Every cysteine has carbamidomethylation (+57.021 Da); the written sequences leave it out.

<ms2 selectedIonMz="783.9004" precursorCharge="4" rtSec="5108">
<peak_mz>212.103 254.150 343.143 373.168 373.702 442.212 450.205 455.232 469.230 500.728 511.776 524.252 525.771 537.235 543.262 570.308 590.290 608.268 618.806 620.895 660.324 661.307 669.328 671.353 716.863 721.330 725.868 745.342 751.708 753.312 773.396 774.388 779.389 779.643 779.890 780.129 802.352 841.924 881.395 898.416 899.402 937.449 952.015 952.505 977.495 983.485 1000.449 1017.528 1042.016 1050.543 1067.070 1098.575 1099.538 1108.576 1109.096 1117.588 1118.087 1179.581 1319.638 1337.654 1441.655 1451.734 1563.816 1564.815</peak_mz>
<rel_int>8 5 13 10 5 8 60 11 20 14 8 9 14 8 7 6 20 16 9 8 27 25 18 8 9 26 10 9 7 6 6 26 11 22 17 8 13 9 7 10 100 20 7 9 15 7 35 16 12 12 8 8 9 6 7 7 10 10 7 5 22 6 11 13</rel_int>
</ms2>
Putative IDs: {"ALSDHHIYLEGTLLKPNMVTPGHACTQ[+0.9840]K": "99%"}
Modified residues: deamidation on Q27
Chemical formula: C137H218N38O42S2
Error: +6.1 ppm
Explained intensity: 89%
Bonds covered: 20 of 27
Protein match: Fructose-bisphosphate aldolase A (ALDOA, P04075)
Location: 216-243
Taxon: Homo sapiens
Order not fixed by the main ion series: A1-L2, S3-H5, P16-N17, C25-K28
Fragment assignments:
899.402 → y8
450.205 → y8^2
1000.449 → y9
660.324 → b12-H2O^2
774.388 → b7
721.330 → y13^2
661.307 → b6
779.643 → p-NH3^4
1441.655 → y13
469.230 → b8^2
937.449 → b8
590.290 → b10^2
669.328 → b12^2
779.890 → p-NH3^4 iso1
1017.528 → b18^2
608.268 → y5
977.495 → y18^2
525.771 → b9^2
500.728 → y9^2
1564.815 → b14 iso1
802.352 → y7
343.143 → int PNM
1050.543 → b9
1042.016 → y19^2
779.389 → p-H2O^4
1563.816 → b14
1179.581 → b10
1118.087 → b20^2 iso1
373.168 → y6^2
725.868 → b13^2
618.806 → b11^2
841.924 → y15^2
524.252 → b5
716.863 → b13-H2O^2
1099.538 → y10
745.342 → y6
212.103 → int PN
442.212 → int PNMV
1067.070 → b19^2
537.235 → y4
1098.575 → y20^2
1319.638 → b12-H2O
983.485 → y26^3
881.395 → y8-H2O
952.015 → b17^2
543.262 → int PNMVT
1117.588 → b20^2
773.396 → b14-H2O^2
1108.576 → b20-H2O^2
1337.654 → b12
254.150 → b3-H2O

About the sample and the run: Sample species: Homo sapiens. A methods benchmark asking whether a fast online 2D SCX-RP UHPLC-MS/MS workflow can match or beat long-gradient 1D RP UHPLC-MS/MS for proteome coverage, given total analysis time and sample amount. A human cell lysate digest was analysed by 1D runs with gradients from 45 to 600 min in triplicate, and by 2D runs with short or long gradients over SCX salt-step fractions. Conditions of this sample: run type: fraction series; material: cell lysate tryptic digest; method: 2D SCX-RP UHPLC-MS/MS, long gradients; fraction: SCX 500 mM salt step. Digest: trypsin. The method of fragmentation was HCD.